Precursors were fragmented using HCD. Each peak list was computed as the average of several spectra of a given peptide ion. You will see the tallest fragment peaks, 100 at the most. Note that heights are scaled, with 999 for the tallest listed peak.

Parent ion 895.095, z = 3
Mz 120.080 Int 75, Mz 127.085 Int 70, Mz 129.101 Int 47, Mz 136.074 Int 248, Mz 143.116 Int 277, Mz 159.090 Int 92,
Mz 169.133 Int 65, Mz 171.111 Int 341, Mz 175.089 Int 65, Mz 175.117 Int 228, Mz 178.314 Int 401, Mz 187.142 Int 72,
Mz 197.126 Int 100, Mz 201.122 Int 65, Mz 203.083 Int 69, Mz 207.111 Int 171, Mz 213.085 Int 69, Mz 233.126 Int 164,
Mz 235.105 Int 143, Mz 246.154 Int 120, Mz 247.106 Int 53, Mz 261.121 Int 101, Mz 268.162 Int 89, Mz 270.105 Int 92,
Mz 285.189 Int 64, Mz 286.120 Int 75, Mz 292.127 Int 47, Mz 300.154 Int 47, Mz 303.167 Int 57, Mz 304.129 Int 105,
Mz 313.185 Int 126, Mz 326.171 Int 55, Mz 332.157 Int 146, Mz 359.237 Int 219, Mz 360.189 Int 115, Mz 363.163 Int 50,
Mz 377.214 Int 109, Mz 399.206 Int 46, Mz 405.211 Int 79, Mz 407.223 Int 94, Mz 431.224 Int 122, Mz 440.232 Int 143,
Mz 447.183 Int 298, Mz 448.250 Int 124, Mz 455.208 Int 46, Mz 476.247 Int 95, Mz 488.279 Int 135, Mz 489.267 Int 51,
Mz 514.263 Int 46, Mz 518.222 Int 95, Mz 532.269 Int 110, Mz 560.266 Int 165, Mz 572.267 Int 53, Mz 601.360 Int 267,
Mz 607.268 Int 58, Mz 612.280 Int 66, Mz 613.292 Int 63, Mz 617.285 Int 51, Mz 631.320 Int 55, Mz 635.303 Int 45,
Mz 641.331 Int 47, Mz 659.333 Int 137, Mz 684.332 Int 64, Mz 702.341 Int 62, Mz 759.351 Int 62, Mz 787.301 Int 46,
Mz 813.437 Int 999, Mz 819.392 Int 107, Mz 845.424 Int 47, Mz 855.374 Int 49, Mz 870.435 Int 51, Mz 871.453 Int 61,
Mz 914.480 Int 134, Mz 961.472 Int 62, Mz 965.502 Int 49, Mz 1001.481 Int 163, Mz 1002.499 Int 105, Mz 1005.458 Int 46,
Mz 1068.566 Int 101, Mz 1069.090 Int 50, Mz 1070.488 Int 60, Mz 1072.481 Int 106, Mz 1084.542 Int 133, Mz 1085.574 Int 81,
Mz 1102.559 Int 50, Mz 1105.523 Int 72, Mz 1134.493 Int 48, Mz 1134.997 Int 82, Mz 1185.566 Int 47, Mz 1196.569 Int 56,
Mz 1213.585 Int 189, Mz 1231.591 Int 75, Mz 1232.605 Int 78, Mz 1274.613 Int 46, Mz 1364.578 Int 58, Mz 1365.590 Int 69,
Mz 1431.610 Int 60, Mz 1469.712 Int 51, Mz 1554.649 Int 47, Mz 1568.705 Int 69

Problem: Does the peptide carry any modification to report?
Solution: No modification to report.

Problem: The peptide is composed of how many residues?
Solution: It has 26 residues.

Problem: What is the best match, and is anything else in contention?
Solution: AMTLEKAEAAVHDMLAGNAFGDAGHR
Reliability: 99%

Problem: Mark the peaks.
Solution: 120.080 F immonium | 175.089 a2 | 175.117 y1 | 203.083 b2 | 286.120 b3-H2O | 304.129 b3 | 399.206 b4-H2O | 440.232 y4 | 612.280 y6 | 684.332 b13 2+ | 759.351 y7 | 870.435 b17 2+ | 1005.458 y20 2+ | 1072.481 y11 | 1185.566 y12 | 1431.610 y14 | 1568.705 y15

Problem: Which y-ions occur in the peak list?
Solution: y1, y4, y6, y7, y11, y12, y14, y15 and y20.

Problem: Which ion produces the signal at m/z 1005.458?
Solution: At m/z 1005.458 the ion is y20 2+, which denotes the last 20 residues (AEAAVHDMLAGNAFGDAGHR), charge 2+.